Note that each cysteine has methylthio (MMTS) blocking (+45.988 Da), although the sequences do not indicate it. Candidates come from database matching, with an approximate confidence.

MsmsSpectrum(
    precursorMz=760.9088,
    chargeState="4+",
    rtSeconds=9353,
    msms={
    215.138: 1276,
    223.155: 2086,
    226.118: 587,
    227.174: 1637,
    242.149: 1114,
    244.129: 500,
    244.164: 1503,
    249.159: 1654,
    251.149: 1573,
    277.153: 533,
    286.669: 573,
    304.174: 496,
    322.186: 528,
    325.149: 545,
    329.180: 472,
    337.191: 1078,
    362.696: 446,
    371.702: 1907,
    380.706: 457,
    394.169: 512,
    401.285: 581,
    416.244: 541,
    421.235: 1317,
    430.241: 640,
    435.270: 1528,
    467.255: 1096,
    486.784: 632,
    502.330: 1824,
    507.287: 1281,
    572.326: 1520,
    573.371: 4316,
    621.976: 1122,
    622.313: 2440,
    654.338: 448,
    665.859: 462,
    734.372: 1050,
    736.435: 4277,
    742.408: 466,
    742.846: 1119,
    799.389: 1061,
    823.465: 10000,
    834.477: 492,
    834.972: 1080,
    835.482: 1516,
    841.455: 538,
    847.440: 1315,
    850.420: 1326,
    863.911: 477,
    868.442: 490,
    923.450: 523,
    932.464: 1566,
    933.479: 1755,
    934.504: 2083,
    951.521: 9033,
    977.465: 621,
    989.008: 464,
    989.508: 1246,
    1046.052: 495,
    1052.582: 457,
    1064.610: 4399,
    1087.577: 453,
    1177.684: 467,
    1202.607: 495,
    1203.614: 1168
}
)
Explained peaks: 401.285 -> y3, 502.330 -> y4, 573.371 -> y5, 736.435 -> y6, 823.465 -> y7, 951.521 -> y8, 1064.610 -> y9, 1177.684 -> y10, 251.149 -> b2, 322.186 -> b3, 435.270 -> b4, 572.326 -> b5, 286.669 -> b5²⁺, 337.191 -> b6²⁺, 380.706 -> b7²⁺, 430.241 -> b8²⁺, 486.784 -> b9²⁺, 1087.577 -> b10, 1202.607 -> b11, 665.859 -> b12²⁺, 932.464 -> b17²⁺, 621.976 -> b17³⁺, 989.008 -> b18²⁺, 934.504 -> y8-NH3, 467.255 -> y8-H2O²⁺, 847.440 -> y15-NH3²⁺, 304.174 -> b3-H2O, 742.408 -> b7-H2O, 371.702 -> b7-H2O²⁺, 841.455 -> b8-H2O, 421.235 -> b8-H2O²⁺, 923.450 -> b17-H2O²⁺, 223.155 -> a2, 215.138 -> int TL, 227.174 -> int LL, 242.149 -> int LQ, 244.129 -> int DK, 329.180 -> int LQS, 622.313 -> b17³⁺+i
Possible sequences:
1. HIAIHTSVLDDKVSAM[Oxidation]ELLQSYATLLR (99%)
PTMs: oxidation on M16; Theoretical neutral mass: 3039.6063 Da; Precursor mass error: -0.1 ppm; Intensity explained: 75%; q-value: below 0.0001; Measured neutral mass: 3039.606 Da; Order taken from the database: H1-I2, V13-E17, L25-R27

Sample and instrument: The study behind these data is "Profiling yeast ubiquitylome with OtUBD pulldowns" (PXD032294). The sample analysed here came from Saccharomyces cerevisiae. Experimental condition: material: whole cell lysate, affinity pulldown eluate; medium: YPD; time: mid-exponential phase. enzyme=trypsin. Instrument of acquisition: Q Exactive.